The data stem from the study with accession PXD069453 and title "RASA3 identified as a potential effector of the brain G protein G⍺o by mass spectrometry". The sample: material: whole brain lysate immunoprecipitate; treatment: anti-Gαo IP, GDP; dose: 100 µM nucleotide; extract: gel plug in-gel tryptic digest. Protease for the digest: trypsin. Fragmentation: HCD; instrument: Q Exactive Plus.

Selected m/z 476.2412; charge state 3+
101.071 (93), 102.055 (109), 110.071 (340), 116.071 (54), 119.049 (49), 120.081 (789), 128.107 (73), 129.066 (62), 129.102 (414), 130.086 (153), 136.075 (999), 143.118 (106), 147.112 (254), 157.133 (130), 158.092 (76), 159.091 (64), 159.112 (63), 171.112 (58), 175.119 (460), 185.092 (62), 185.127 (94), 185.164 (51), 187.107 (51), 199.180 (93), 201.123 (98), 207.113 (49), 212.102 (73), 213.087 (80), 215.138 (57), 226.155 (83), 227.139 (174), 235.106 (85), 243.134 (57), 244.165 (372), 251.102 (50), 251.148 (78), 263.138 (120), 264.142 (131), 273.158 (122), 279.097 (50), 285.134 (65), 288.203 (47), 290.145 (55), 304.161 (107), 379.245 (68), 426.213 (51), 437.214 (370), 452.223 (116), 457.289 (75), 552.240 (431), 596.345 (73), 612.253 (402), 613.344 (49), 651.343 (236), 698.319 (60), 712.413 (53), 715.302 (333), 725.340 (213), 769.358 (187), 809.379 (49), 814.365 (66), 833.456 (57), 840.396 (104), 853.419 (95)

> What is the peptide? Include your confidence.
KLHFSVYDFDR
Assignment confidence: secure, 99%
Next best: none

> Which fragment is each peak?
175.12 y1, 290.15 y2, 437.21 y3, 552.24 y4, 715.30 y5, 814.37 y6, 379.25 b3, 613.34 b5, 712.41 b6, 158.09 y1-NH3, 159.11 int SV-CO, 187.11 int SV, 207.11 int FS-CO, 235.11 int FS, 251.10 int YD-CO, 251.15 int LH, 263.14 int VY, 279.10 int YD, 285.13 int HF, 110.07 imm(H), 120.08 imm(F), 136.08 imm(Y)

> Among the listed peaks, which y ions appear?
y1, y2, y3, y4, y5 and y6.

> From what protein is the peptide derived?
Synaptotagmin-3 (Syt3, O35681), residues 378 to 388 (shared; other genes: 2).